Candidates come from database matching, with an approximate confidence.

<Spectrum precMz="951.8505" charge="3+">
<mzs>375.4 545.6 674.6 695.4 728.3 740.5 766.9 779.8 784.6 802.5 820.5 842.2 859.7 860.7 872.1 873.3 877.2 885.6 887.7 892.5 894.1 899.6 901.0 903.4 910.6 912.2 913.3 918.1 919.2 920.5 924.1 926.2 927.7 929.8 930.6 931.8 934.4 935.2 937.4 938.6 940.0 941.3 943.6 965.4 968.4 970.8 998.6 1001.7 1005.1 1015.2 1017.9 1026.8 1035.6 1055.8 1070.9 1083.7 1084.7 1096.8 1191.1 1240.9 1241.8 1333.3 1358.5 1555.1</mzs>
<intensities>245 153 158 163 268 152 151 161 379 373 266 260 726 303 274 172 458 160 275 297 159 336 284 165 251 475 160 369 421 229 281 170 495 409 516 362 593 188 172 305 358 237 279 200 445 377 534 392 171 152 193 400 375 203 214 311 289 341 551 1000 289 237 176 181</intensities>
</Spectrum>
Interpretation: ILESQGEAAAIQTLAAAITAAGGAEAVSLR [0.90]
Modifications: none
Chemical formula: C122H209N35O43
Monoisotopic mass: 2852.5244 Da
Precursor error: +1.9 ppm
Matched intensity: 29%
Backbone bonds with an ion: 11 of 29
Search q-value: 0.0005
Observed mass: 2852.530 Da
Identified fragments: [(375.4, "y(3)+"), (545.6, "y(5)+"), (674.6, "y(6)+"), (784.6, "b(16)++"), (802.5, "y(8)+"), (859.7, "y(9)+"), (860.7, "y(9)+ isotope"), (899.6, "b(9)+"), (918.1, "b(19)-H2O++"), (930.6, "y(10)+"), (931.8, "y(10)+ isotope"), (1001.7, "y(11)+"), (1017.9, "b(22)-H2O++"), (1026.8, "b(22)++"), (1083.7, "b(11)+"), (1191.1, "b(26)++")]

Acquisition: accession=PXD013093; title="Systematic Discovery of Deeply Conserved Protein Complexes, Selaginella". Organism of origin: Selaginella moellendorffii. Proteins were subjected to digestion with trypsin. Instrument: Orbitrap Fusion Lumos. Expect fragment mass errors of up to 0.5 m/z.